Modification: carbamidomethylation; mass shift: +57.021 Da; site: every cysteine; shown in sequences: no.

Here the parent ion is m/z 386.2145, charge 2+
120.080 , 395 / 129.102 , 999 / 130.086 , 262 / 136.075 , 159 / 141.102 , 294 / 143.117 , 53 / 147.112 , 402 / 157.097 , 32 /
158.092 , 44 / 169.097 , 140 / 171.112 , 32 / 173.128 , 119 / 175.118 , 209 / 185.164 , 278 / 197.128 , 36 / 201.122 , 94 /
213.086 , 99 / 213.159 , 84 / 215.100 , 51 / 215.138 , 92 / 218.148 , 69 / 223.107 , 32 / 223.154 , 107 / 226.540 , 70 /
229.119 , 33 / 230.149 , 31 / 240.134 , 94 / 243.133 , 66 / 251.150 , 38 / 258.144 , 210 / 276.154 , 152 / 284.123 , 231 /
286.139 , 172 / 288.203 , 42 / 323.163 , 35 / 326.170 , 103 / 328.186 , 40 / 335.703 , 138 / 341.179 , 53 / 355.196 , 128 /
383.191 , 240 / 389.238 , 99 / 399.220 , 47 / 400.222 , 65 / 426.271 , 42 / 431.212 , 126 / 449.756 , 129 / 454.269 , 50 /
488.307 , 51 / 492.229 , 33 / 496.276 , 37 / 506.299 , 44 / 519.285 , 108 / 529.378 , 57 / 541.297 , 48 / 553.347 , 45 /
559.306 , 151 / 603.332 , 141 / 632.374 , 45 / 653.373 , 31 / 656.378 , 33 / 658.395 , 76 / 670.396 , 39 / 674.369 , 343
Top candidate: PADVIEK
Conf.: high, 99%
Other candidates: -
Mods: none
Error: -3.8 ppm
Intensity explained: 51%
Backbone bonds with an ion: 6 of 6
From protein: Elongation factor Ts (tsf, H9UB54)
Species: Fervidobacterium pennivorans
Observed mass: 770.414 Da
Termini: one end was not made by the enzyme
Order taken from the database: none
Explained peaks:
147.112  y1 +K
276.154  y2 +E
389.238  y3 +I
488.307  y4 +V
603.332  y5 +D
674.369  y6 +A
169.097  b2 +PA
284.123  b3 +D
383.191  b4 +V
496.276  b5 +I
129.102  y1-H2O
130.086  y1-NH3
258.144  y2-H2O
141.102  a2
355.196  a4
286.139  internal ADV
328.186  internal DVI
399.220  internal ADVI

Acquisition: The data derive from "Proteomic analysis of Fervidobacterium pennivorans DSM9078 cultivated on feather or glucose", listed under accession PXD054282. Sample species: Fervidobacterium pennivorans DSM 9078. Conditions of this sample: strain: DSM 9078; genome: CP003260. The protein sample was treated with trypsin for digestion. Spectrometer: Orbitrap Exploris 480.